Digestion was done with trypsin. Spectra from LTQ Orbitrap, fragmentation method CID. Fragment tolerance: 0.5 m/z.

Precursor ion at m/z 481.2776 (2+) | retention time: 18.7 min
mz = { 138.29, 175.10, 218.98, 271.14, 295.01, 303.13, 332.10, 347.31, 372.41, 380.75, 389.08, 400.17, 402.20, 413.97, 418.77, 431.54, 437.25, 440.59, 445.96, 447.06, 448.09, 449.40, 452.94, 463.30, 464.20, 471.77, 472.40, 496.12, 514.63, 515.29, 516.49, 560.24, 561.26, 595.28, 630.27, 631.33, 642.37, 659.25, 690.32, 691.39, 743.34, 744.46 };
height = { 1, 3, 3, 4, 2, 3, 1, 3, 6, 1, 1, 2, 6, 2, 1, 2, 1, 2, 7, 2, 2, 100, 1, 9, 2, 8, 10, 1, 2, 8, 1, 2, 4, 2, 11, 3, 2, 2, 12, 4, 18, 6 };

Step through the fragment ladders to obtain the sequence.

The precursor sits at m/z 481.2776 with charge 2+, so the neutral mass is 960.541 Da.

y ions, from the C-terminus, starting at water plus a proton (19.018):
y1 175.10: +156.08 = R
y2 303.13: +128.03 = K/Q
y3 402.20: +99.07 = V
y4 515.29: +113.09 = L/I
y5 630.27: +114.98 = D
y6 743.34: +113.07 = L/I
Taking the last y ion from MH+ leaves 218.21 = a gap that may be A + F, or A + M(+15.99), or M + S (this step gives no order)

b ladder as read from the N-terminus, with a proton (1.007) as the base:
b2 218.98: +217.97 = a gap that may be A + F, or A + M(+15.99), or M + S (this step gives no order)
b4 447.06: +228.08 = a gap that may be D + L/I, or E + V, or M + P, or N + N (this step gives no order)
b6 659.25: +212.19 = a gap that may be D + P, or L/I + V (this step gives no order)
Taking water and the last b ion from MH+ leaves 284.29 = a gap that may be F + H, or H + M(+15.99), or K/Q + R (this step gives no order)

Result: {217.97}LDLV(K/Q)R, incomplete where a mass is shown. Leu and Ile weigh the same, so both are written L.

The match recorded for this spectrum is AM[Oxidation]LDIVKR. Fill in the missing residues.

217.97 = AM[Oxidation] (calculated 218.073)
The whole peptide comes to 960.543 Da, against 960.541 measured.

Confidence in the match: secure
Annotated peaks: 743.34 y6, 630.27 y5, 472.40 prec-18^2, 515.29 y4, 372.41 y6^2, 402.20 y3, 744.46 y6 13C, 303.13 y2, 218.98 b2, 175.10 y1, 447.06 b4, 659.25 b6, 516.49 y4 13C